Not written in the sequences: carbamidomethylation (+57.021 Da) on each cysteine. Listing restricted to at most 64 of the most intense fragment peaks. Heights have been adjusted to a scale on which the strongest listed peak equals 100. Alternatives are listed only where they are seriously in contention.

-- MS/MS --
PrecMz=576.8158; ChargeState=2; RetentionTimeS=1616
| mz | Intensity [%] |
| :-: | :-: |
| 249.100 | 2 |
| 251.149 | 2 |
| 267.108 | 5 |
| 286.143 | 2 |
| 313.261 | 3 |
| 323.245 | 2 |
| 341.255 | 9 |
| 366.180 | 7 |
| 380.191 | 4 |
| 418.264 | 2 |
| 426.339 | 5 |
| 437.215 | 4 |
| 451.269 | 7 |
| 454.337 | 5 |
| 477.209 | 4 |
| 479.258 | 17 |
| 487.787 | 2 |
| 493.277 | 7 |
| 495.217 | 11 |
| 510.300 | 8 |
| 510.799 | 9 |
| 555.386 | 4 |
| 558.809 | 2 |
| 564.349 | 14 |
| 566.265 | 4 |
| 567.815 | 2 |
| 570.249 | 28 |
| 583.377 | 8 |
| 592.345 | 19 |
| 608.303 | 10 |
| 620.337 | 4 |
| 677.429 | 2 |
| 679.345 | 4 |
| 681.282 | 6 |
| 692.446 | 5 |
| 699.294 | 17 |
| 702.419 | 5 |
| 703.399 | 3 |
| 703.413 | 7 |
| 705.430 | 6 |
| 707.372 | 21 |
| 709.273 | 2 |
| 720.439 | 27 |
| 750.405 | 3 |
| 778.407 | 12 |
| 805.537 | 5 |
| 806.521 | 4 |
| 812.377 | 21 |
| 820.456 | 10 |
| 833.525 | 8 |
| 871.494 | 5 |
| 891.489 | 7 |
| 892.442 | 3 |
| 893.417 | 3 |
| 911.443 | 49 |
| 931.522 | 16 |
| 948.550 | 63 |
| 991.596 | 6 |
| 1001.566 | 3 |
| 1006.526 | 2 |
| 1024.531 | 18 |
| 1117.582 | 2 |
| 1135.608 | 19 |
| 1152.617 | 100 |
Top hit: KIVIEHLDAD (prob. 0.99)
Chemical formula: C51H85N13O17 | Error: -1.4 ppm | Intensity explained: 71% | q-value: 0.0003 | Taxon: Caulobacter vibrioides | Observed mass: 1151.617 Da | Residues whose order the peaks leave open: none
Peaks accounted for:
ion	m/z
int(EH-H2O)	249.10
int(HL)	251.15
int(EH)	267.11
a3	313.26
b3-H2O	323.25
b3	341.26
int(IEH)	380.19
int(HLDA)	437.22
b4	454.34
int(VIEH)	479.26
int(IEHL)	493.28
int(EHLD)	495.22
b9++	510.30
b9++ isotope	510.80
a5	555.39
prec-H2O++	567.82
y5	570.25
b5	583.38
y6-H2O	681.28
a6	692.45
y6	699.29
b6-H2O	702.42
b6-NH3	703.41
b6	720.44
y7	812.38
b7	833.53
y8	911.44
b8-NH3	931.52
b8	948.55
b9-H2O	1001.57
y9-H2O	1006.53
y9	1024.53
prec	1152.62

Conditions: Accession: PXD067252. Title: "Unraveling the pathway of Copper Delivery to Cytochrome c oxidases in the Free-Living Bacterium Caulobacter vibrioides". The sample derives from Caulobacter vibrioides NA1000. Sample details: strain: NA1000; material: whole cells. The sample was digested using trypsin. Tandem mass spectra were obtained on timsTOF Pro.